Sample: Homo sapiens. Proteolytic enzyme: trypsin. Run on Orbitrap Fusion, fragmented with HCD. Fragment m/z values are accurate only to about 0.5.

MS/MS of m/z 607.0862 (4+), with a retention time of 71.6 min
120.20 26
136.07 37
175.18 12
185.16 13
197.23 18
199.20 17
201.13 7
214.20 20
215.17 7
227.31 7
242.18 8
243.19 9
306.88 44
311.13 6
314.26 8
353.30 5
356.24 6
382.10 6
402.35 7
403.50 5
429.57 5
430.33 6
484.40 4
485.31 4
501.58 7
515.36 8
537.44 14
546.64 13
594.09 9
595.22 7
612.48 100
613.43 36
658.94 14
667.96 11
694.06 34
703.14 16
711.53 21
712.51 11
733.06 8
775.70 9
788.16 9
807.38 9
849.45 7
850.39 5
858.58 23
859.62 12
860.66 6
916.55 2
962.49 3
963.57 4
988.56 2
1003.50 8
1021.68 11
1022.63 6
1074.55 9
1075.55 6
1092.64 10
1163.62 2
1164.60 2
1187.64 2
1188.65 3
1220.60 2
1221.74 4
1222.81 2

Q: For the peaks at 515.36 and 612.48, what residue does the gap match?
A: Measured gap 97.12 versus residue mass 97.05: a match to proline (P).

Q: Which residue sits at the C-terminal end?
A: Arginine (R)

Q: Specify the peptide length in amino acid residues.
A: It contains 21 residues.

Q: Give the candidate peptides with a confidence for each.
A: QISQEHTPVALEAYFVPLVKR
Reliability: confident

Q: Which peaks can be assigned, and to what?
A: 120.20: imm. F; 136.07: imm. Y; 175.18: y1; 214.20: a2; 242.18: b2; 306.88: y5^2; 311.13: b3-H2O; 356.24: y6^2; 402.35: y3; 515.36: y4; 537.44: b10-H2O^2; 546.64: b10^2; 594.09: b11-H2O^2; 612.48: y5; 613.43: y5 13C; 694.06: b13-H2O^2 or y18-H2O^3; 703.14: b13^2; 711.53: y6; 712.51: y6 13C; 775.70: b14-H2O^2; 807.38: b7-NH3; 858.58: y7; 859.62: y7 13C; 1021.68: y8; 1022.63: y8 13C; 1074.55: b10-NH3 or y9-H2O; 1092.64: y9 or y19^2; 1187.64: b11-NH3; 1221.74: y10; 1222.81: y10 13C

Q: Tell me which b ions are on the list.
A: b2, b10 and b13.

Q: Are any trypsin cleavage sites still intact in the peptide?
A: 1 altogether: after K20.

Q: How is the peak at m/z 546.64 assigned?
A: That peak, m/z 546.64, is b10^2: the first 10 residues (QISQEHTPVA), charge 2+.

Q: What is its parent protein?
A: Serine/threonine-protein phosphatase 2A 65 kDa regulatory subunit A beta isoform (PPP2R1B, P30154), residues 126 to 146.